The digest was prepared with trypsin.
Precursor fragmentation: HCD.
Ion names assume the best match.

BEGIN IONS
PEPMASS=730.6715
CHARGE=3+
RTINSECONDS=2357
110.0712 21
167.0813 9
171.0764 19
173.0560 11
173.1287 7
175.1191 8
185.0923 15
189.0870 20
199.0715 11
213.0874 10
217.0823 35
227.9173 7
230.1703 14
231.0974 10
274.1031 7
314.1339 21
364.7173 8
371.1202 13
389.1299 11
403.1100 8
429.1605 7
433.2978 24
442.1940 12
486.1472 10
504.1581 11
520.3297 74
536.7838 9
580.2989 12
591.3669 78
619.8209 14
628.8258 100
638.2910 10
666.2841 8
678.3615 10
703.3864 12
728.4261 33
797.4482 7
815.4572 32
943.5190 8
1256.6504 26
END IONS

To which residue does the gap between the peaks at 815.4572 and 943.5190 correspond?
The observed gap, 128.0618, agrees with the residue mass of glutamine (Q), 128.0586.

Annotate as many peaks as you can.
{"433.30": "y2+", "520.33": "y3+", "591.37": "y4+", "728.43": "y5+", "364.72": "y5++", "815.46": "y6+", "943.52": "y7+", "536.78": "y8++", "580.30": "y9++", "1256.65": "y10+", "628.83": "y10++", "678.36": "y11++", "217.08": "b2+", "274.10": "b3+", "389.13": "b4+", "504.16": "b5+", "797.45": "y6-H2O+", "619.82": "y10-H2O++", "199.07": "b2-H2O+", "371.12": "b4-H2O+", "486.15": "b5-H2O+", "189.09": "a2+", "167.08": "internal PS-H2O", "173.06": "internal DG", "185.09": "internal PS", "213.09": "internal TE-H2O", "231.10": "internal TE", "314.13": "internal PSE", "403.11": "internal DGDD", "442.19": "internal PSEQ", "666.28": "internal PSEQSH", "110.07": "Imm-H", "230.17": "whole tag"}

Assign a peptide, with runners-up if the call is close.
#1 TDGDDTETVPSEQSHASGK(+229.16) | 99%

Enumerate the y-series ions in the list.
y2, y3, y4, y5, y6, y7, y8, y9, y10 and y11.

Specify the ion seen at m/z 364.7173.
You are looking at y5++ at m/z 364.7173, which corresponds to the last 5 residues (HASGK), charge 2+.

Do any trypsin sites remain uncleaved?
There are none.